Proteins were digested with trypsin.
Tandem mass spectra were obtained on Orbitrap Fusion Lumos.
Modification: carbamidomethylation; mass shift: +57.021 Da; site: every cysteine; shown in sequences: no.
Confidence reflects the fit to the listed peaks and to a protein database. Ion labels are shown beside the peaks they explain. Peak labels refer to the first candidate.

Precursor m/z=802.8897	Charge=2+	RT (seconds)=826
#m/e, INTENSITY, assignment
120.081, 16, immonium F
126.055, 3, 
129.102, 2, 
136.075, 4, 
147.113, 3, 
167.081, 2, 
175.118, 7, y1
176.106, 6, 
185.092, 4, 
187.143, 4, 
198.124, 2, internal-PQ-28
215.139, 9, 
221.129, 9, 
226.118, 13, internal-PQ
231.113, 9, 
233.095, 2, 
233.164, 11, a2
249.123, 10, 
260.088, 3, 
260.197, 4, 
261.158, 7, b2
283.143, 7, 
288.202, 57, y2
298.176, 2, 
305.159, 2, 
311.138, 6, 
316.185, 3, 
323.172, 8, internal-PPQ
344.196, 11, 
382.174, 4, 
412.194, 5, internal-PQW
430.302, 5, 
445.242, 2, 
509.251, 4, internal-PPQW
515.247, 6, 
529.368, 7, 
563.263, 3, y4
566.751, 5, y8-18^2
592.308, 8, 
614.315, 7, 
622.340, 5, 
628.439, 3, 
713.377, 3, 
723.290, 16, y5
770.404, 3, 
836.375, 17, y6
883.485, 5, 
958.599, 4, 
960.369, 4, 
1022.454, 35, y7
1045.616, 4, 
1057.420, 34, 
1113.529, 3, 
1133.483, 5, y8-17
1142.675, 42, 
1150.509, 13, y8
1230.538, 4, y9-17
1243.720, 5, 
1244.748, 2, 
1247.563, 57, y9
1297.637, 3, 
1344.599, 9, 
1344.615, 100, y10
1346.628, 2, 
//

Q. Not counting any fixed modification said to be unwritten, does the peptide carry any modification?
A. No, there is none to report.

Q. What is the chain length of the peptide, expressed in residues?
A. Residue count: 12.

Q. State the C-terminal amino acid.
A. Arginine, i.e. R.

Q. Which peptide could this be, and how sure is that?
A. LFPPQWICCDIR
Reliability: 99%